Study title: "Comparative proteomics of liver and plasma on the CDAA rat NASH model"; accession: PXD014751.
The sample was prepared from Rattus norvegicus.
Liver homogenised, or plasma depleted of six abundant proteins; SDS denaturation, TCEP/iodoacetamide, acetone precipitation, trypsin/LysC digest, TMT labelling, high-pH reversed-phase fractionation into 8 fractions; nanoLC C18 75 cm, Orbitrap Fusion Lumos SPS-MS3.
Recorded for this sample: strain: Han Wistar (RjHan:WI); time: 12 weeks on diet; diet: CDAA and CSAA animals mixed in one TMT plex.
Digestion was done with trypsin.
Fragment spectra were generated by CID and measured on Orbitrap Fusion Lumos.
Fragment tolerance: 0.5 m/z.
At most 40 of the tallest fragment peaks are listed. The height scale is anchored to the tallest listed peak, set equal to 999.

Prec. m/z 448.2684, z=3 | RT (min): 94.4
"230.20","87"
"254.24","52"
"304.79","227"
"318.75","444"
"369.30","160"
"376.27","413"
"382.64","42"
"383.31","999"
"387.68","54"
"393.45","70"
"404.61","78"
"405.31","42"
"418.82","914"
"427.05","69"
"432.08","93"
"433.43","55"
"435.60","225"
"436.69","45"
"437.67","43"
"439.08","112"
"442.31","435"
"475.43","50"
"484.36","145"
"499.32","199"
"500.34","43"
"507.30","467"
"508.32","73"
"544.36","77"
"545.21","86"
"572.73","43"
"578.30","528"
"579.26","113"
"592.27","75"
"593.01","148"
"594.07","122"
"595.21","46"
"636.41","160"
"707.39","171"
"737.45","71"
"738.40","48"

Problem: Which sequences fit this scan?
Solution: (tmt)-VLGHEAMK(tmt)
Probability correct: 99%

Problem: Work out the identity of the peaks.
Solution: 376.27 y1 +K(tmt), 507.30 y2 +M, 254.24 y2^2+, 578.30 y3 +A, 707.39 y4 +E, 442.31 b2 +(tmt)-VL, 499.32 b3 +G, 636.41 b4 +H, 318.75 b4^2+, 383.31 b5^2+ +E, 418.82 b6^2+ +A, 484.36 b7^2+ +M, 500.34 b3 isotope, 508.32 y2 isotope, 579.26 y3 isotope

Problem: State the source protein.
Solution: Ubiquitin-like modifier-activating enzyme 1 (Uba1, Q5U300), residues 61 to 68 (other genes whose proteins hold it: 3).

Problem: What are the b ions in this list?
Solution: b2, b3, b4, b5, b6 and b7.

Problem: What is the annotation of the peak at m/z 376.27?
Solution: m/z 376.27 = y1; the last residue (K), charge 1+.

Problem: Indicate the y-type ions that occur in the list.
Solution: y1, y2, y3 and y4.